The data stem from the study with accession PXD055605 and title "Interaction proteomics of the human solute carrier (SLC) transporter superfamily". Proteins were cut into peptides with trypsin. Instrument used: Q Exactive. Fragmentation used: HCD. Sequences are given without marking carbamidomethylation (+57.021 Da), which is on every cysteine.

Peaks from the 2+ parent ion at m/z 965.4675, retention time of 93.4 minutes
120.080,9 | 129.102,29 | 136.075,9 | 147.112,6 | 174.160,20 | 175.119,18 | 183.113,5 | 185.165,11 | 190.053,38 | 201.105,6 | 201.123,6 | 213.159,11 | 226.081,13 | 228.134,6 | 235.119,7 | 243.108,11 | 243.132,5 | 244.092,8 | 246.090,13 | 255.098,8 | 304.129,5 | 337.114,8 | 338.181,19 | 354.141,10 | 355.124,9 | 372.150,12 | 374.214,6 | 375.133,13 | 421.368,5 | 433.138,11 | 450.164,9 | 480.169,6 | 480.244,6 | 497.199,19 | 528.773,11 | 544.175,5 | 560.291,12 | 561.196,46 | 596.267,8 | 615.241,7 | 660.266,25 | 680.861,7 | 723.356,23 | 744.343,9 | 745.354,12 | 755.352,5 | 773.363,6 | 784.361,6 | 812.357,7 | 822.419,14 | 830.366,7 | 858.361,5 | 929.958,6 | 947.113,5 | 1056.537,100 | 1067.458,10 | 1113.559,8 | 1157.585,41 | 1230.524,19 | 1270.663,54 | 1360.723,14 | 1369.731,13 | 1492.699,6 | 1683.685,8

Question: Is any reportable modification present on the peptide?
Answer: Yep: acetylation on the N-terminus and oxidation on M1.

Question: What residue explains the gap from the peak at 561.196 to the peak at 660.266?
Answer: The residue mass of valine (V) is 99.068, which matches the gap of 99.070.

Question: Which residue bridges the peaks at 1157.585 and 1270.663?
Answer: The spacing comes out at 113.078. That corresponds to leucine or isoleucine (L/I), residue mass 113.084.

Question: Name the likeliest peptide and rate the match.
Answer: [+42.0106]-M[+15.9949]ENQVLTPHVYWAQR [high]

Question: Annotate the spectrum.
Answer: imm. Y = 136.08 | y1 = 175.12 | int(VL-CO) = 185.17 | b1 = 190.05 | int(VL) = 213.16 | int(EN-H2O) = 226.08 | int(QV) = 228.13 | int(PH) = 235.12 | int(NQ) = 243.11 | int(EN) = 244.09 | b2-CH4SO = 255.10 | int(ENQ-H2O) = 354.14 | int(ENQ) = 372.15 | y3 = 374.21 | b3 = 433.14 | y7^2 = 480.24 | b4-CH4SO = 497.20 | y8^2 = 528.77 | b4-NH3 = 544.18 | y4 = 560.29 | b4 = 561.20 | b5-CH4SO = 596.27 | b5 = 660.27 | y5 = 723.36 | y6 = 822.42 | y8 = 1056.54 | y9 = 1157.59 | y10 = 1270.66 | y11 = 1369.73